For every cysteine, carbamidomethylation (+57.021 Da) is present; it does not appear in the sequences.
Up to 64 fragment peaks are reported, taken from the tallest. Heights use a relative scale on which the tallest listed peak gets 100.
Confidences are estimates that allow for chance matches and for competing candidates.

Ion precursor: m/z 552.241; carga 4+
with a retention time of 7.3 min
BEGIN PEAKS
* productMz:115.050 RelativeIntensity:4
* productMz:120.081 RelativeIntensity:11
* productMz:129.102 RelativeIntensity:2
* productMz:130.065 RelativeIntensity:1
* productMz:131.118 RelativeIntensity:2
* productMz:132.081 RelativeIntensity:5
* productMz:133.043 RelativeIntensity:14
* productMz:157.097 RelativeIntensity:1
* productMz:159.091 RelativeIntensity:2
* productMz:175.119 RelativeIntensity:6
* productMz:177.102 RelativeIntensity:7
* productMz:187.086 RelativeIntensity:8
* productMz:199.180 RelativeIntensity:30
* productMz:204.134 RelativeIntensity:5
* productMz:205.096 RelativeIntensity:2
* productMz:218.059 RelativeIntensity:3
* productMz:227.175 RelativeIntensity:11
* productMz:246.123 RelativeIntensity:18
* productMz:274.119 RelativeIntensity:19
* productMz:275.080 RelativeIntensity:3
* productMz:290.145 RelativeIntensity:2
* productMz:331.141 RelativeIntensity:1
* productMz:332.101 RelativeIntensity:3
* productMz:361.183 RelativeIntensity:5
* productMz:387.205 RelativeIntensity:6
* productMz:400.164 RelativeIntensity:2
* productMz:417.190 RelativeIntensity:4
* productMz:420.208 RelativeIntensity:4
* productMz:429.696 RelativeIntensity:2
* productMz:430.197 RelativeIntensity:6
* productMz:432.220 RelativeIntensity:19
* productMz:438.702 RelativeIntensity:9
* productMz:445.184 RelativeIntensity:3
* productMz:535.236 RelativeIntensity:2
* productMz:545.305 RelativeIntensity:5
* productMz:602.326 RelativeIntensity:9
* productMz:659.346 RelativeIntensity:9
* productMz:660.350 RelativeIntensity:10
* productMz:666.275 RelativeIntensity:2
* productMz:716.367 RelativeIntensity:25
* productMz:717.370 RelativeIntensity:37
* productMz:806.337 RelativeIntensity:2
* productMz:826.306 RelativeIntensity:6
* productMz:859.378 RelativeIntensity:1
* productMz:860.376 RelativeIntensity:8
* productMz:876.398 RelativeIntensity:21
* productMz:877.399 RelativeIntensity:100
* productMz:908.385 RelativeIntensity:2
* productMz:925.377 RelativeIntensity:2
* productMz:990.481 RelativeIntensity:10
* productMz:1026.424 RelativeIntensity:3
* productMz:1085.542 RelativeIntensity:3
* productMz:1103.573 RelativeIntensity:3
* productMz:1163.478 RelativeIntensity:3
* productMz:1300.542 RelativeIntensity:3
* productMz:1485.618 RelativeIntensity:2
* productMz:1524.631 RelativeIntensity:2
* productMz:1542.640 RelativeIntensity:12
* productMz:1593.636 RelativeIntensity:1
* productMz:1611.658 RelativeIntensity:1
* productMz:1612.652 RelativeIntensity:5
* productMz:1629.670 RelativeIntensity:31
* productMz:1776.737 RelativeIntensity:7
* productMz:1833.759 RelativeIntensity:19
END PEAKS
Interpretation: SWVGFSGGQHHTVCMDSEGK (near certain)
Molecular formula: C93H136N28O31S2; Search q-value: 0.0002; Measured neutral mass: 2204.935 Da
Annotated peaks: 120.081 -> immonium F; 129.102 -> y1-H2O; 133.043 -> immonium C(cam); 159.091 -> immonium W; 204.134 -> y2; 246.123 -> a2; 274.119 -> b2; 420.208 -> y4; 535.236 -> y5; 666.275 -> y6; 806.337 -> y15-H2O^2+; 826.306 -> y7; 908.385 -> y17-H2O^2+; 925.377 -> y8; 1026.424 -> y9; 1163.478 -> y10; 1300.542 -> y11; 1485.618 -> y13; 1524.631 -> y14-H2O; 1542.640 -> y14; 1611.658 -> y15-H2O; 1612.652 -> y15-NH3; 1629.670 -> y15; 1776.737 -> y16; 1833.759 -> y17

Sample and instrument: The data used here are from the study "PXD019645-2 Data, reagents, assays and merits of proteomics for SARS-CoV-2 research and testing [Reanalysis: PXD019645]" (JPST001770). The enzyme used for digestion was trypsin. Analysis was carried out on Orbitrap Fusion Lumos.